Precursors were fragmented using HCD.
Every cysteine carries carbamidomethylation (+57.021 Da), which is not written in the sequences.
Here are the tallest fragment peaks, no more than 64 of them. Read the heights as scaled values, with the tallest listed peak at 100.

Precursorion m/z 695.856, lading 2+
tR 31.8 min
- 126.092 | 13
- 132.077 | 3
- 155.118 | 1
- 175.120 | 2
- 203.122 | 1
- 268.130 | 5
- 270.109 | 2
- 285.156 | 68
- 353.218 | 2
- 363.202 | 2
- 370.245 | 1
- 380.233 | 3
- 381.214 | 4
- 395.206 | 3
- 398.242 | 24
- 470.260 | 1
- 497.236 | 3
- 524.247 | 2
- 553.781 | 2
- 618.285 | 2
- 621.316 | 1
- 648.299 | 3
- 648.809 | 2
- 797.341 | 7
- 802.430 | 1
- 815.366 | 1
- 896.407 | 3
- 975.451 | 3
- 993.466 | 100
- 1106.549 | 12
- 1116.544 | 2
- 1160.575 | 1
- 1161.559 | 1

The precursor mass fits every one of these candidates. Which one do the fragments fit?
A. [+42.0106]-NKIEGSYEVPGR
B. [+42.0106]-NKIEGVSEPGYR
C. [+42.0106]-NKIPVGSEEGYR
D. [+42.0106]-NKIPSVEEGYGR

Best fit: C
Matched b and y ions stand at 7 for A, 8 for B, 11 for C and 9 for D.

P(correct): 99%
What each peak is: 175.12 y1; 268.13 b2-NH3; 285.16 b2; 370.25 a3; 380.23 b3-H2O; 381.21 b3-NH3; 395.21 y3; 398.24 b3; 497.24 y9^2+; 524.25 y4; 553.78 y10^2+; 797.34 y7; 896.41 y8; 975.45 y9-H2O; 993.47 y9; 1106.55 y10